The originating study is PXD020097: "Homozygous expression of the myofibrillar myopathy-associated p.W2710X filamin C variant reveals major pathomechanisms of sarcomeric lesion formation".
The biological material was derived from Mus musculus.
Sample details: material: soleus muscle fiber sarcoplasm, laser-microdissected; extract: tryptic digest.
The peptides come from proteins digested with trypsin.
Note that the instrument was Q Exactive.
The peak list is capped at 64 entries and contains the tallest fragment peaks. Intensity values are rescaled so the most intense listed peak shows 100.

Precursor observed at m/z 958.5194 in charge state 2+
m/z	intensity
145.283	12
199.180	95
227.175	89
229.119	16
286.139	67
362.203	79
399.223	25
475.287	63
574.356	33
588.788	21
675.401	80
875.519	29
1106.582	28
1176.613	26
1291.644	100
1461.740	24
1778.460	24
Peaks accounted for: 362.203: y4 | 475.287: y5 | 574.356: y6 | 675.401: y7 | 875.519: y9 | 1176.613: y12 | 1291.644: y13 | 1461.740: y15 | 227.175: b2 | 199.180: a2 | 229.119: internal-LD | 286.139: internal-LDG | 399.223: internal-ILDG
Sequence: IILDGLDADN[+0.9840]TVTVIAGSK
Posterior probability: 0.95
Runners-up: n/a
Modifications: deamidation on N10
Chemical formula: C83H142N20O31
Explained intensity: 90%
Bond coverage: 9 of 18
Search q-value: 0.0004
Source protein: Myosin-binding protein C, slow-type (Mybpc1, A0A571BEN1)
Residues: 511-529
Taxon: Mus musculus
Residues the ladder does not order: L3-D4, G5-L6, A8-N10, T11-V12, A16-K19